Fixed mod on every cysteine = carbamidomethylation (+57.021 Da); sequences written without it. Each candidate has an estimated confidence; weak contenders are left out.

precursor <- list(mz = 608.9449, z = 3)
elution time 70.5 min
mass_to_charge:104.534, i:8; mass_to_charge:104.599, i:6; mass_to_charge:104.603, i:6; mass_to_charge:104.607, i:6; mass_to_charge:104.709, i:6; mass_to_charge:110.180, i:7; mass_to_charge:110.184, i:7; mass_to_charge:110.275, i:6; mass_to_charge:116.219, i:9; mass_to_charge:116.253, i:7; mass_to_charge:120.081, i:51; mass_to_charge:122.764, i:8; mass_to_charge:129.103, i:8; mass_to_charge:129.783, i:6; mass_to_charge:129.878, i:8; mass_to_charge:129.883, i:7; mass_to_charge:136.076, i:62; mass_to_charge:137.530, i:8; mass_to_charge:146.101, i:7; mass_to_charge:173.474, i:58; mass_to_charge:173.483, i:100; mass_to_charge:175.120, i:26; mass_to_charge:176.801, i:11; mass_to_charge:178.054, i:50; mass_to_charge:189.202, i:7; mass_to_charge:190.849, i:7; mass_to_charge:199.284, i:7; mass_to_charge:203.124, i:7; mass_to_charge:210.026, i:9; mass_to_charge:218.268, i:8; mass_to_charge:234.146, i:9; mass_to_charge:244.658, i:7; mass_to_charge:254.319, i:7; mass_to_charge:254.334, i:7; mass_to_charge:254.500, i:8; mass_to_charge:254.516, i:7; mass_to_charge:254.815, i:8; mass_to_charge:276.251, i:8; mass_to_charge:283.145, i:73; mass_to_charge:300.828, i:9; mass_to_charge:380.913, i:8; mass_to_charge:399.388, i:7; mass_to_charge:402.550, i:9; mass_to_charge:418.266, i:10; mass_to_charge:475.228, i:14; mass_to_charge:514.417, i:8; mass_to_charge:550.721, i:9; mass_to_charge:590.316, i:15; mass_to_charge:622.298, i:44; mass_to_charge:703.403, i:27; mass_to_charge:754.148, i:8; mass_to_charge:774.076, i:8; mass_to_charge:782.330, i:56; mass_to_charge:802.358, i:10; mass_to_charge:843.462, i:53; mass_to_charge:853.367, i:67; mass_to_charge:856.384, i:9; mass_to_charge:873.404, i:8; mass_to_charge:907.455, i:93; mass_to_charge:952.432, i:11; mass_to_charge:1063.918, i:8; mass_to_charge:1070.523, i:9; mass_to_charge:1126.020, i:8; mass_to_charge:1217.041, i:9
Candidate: TNSDIAAEAVACFNADR, probability 90%
Modified residues: only the fixed ones
Mass error: +1.1 ppm
Matched intensity: 25%
Cleavages seen: 7 of 16
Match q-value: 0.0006
Protein: Peptidase, M16 family, putative (DVU_2379, Q729H2)
Location: 441-457
Organism: Nitratidesulfovibrio vulgaris
Neutral mass: 1823.813 Da
Fragment annotation: immonium F at 120.081; y1 at 175.120; y4 at 475.228; y5 at 622.298; y6 at 782.330; b8 at 802.358; y7 at 853.367; b9 at 873.404; y8 at 952.432

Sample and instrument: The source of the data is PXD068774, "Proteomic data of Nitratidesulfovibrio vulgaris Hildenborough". Organism of origin: Nitratidesulfovibrio vulgaris str. Hildenborough. The protease here was trypsin. Acquired on Orbitrap Fusion with HCD.